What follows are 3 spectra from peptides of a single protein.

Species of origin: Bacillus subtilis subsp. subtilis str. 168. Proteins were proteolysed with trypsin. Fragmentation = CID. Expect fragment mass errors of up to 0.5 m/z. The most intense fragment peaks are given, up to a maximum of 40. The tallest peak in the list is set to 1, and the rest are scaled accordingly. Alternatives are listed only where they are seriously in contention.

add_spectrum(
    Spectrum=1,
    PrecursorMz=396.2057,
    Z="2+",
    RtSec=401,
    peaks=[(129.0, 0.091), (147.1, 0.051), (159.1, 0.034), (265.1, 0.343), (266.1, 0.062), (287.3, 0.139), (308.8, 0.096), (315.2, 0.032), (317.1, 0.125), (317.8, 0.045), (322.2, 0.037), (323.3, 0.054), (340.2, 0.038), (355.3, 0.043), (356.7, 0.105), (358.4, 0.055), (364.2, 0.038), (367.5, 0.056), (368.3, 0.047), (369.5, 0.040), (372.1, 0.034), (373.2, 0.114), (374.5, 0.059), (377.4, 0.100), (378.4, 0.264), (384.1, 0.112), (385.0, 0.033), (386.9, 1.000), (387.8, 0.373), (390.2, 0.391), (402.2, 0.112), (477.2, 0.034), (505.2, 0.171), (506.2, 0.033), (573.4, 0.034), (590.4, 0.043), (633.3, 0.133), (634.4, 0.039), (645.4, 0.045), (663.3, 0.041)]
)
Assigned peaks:
| m/z | ion |
|---|---|
| 147.1 | y1 +K |
| 390.2 | y3 +WG |
| 505.2 | y4 +D |
| 633.3 | y5 +K |
| 317.1 | y5(2+) |
| 287.3 | b3 +GTK |
| 402.2 | b4 +D |
| 645.4 | b6 +WG |
| 129.0 | y1-18 |
| 373.2 | y3-17 |
| 384.1 | b4-18 |
| 386.9 | prec-18(2+) |
| 385.0 | b4-18 isotope |
| 506.2 | y4 isotope |
| 634.4 | y5 isotope |
Peptide candidates: {"GTKDWGK": "confident"}

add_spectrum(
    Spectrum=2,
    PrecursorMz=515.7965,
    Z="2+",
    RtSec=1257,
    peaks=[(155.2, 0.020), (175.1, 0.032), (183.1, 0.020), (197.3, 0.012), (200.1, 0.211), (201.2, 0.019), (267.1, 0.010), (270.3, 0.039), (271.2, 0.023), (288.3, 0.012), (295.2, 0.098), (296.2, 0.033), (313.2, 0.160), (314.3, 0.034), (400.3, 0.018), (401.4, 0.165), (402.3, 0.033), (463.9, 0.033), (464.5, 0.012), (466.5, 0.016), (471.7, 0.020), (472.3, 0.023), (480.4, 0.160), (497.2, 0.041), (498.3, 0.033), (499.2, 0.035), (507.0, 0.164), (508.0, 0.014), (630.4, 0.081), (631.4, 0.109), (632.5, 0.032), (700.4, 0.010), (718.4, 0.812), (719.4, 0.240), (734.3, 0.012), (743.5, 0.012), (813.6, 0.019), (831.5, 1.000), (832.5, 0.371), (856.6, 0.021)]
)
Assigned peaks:
| m/z | ion |
|---|---|
| 175.1 | y1 +R |
| 288.3 | y2 +I |
| 401.4 | y3 +I |
| 631.4 | y5 +DD |
| 718.4 | y6 +S |
| 831.5 | y7 +I |
| 480.4 | y8(2+) +K |
| 200.1 | b2 +AK |
| 313.2 | b3 +I |
| 400.3 | b4 +S |
| 630.4 | b6 +DD |
| 856.6 | b8 +II |
| 270.3 | y2-18 |
| 700.4 | y6-18 |
| 183.1 | b2-17 |
| 295.2 | b3-18 |
| 497.2 | b5-18 |
| 507.0 | prec-18(2+) |
| 402.3 | y3 isotope |
| 632.5 | y5 isotope |
| 719.4 | y6 isotope |
| 832.5 | y7 isotope |
Peptide candidates: {"AKISDDIIR": "confident"}

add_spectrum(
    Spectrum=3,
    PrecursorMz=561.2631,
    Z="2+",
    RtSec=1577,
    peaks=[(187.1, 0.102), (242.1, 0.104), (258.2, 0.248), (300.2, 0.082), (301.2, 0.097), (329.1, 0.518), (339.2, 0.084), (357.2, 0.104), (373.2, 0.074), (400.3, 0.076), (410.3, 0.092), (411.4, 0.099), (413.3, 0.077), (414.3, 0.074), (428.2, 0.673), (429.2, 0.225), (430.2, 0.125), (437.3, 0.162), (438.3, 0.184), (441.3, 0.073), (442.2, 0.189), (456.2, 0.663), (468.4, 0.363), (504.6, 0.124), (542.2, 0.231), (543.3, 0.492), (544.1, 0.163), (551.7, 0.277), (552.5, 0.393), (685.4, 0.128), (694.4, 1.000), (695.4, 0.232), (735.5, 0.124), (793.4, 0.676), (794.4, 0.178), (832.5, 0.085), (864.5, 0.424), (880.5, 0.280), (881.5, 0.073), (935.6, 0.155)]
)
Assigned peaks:
| m/z | ion |
|---|---|
| 437.3 | y3 +FDR |
| 694.4 | y5 +QE |
| 793.4 | y6 +V |
| 864.5 | y7 +A |
| 935.6 | y8 +A |
| 468.4 | y8(2+) |
| 187.1 | b2 +DA |
| 258.2 | b3 +A |
| 329.1 | b4 +A |
| 428.2 | b5 +V |
| 685.4 | b7 +QE |
| 832.5 | b8 +F |
| 410.3 | b5-18 |
| 301.2 | a4 |
| 400.3 | a5 |
| 552.5 | prec-18(2+) |
| 429.2 | b5 isotope |
| 695.4 | y5 isotope |
| 794.4 | y6 isotope |
Peptide candidates: {"DAAAVQEFDR": "confident"}

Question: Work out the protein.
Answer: Small ribosomal subunit protein bS6 (rpsF, P21468).

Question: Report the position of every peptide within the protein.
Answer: GTKDWGK (39-45), DAAAVQEFDR (68-77), AKISDDIIR (79-87).

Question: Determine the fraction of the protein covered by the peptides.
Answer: Residue count: 26 covered of 95 total (27%).